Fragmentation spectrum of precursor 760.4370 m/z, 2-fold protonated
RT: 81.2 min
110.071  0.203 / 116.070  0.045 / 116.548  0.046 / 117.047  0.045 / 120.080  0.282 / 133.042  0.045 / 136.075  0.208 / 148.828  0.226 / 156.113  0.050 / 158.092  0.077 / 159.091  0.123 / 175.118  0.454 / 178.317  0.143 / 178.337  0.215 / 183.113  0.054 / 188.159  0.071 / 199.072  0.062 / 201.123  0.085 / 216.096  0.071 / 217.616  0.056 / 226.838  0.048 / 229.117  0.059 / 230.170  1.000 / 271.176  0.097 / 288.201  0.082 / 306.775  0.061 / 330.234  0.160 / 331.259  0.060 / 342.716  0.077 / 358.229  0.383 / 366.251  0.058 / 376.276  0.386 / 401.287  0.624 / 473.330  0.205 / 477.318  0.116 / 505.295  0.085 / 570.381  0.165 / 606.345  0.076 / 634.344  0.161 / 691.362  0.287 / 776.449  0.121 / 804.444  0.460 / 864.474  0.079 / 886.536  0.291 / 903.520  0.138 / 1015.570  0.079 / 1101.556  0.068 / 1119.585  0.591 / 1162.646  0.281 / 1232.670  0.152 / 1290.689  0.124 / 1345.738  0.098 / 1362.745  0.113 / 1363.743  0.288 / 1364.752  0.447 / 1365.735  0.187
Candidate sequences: {"(tmt)-QFEGIVTDLIR": "secure"}
Mods: a TMT 6/10/11-plex tag on the N-terminus; Bond coverage: 9 of 10; From protein: Stress-70 protein, mitochondrial (HSPA9, P38646); Species: Homo sapiens; Observed mass: 1518.859 Da; Termini: one end was not made by the enzyme; Order taken from the database: T7-D8
Labelled peaks: 120.08 is imm. F | 158.09 is y1-NH3 | 175.12 is y1 | 183.11 is internal-VT-H2O | 201.12 is internal-VT | 229.12 is internal-DL | 230.17 is intact tag | 271.18 is y2-NH3 | 288.20 is y2 | 330.23 is a1 | 358.23 is b1 | 401.29 is y3 | 505.30 is b2 | 606.35 is a3 | 634.34 is b3 | 691.36 is b4 | 776.45 is a5 | 804.44 is b5 | 886.54 is y8 | 903.52 is b6 | 1015.57 is y9 | 1119.59 is b8 | 1162.65 is y10 | 1232.67 is b9 | 1345.74 is b10

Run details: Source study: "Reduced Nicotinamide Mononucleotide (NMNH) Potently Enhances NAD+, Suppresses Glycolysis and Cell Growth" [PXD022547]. The sample was obtained from Homo sapiens. The sample: material: cultured cells. Digestion: trypsin. Note that the data were acquired on Orbitrap Fusion Lumos with HCD fragmentation.